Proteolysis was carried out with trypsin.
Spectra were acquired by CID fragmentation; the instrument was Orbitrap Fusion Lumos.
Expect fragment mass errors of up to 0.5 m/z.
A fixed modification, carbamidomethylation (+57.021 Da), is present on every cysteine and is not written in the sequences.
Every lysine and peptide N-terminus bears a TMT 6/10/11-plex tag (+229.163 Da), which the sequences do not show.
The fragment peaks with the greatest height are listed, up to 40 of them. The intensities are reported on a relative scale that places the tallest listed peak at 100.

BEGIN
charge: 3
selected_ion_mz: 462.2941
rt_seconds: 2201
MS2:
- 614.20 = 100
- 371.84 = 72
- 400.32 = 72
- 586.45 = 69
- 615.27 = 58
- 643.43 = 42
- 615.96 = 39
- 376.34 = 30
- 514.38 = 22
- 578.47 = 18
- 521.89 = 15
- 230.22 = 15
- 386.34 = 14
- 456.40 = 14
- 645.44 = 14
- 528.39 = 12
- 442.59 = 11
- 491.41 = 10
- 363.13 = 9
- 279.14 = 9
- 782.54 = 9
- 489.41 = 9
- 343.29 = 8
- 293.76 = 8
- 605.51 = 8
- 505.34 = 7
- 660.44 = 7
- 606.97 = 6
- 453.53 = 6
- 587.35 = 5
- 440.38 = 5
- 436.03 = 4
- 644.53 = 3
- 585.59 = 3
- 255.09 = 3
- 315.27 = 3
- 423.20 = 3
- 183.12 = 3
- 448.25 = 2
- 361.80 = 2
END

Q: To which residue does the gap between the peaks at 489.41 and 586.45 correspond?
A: The observed gap, 97.04, agrees with the residue mass of proline (P), 97.05.

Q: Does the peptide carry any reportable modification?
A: The answer is no.

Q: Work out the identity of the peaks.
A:
  376.34 y1+ +K
  489.41 y2+ +I
  586.45 y3+ +P
  293.76 y3++
  371.84 y4++ +R
  521.89 y7++ +GQD
  343.29 b1+ +L
  528.39 b3+ +GQ
  643.43 b4+ +D
  505.34 b7++ +RPI
  315.27 a1+
  400.32 b2+ or b5++
  456.40 precursor-H2O+++
  587.35 y3+ 13C
  644.53 b4+ 13C

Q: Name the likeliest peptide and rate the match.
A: LGQDRPIK
Confidence: 0.90
Close rivals: RNELGLPK, 0.05
Another sequence also explains some of the peaks.

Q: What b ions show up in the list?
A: b1, b3, b4 and b7.

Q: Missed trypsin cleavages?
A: Missed sites: 0.

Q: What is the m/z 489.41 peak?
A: For m/z 489.41, the assignment is y2+: the last 2 residues (IK), charge 1+.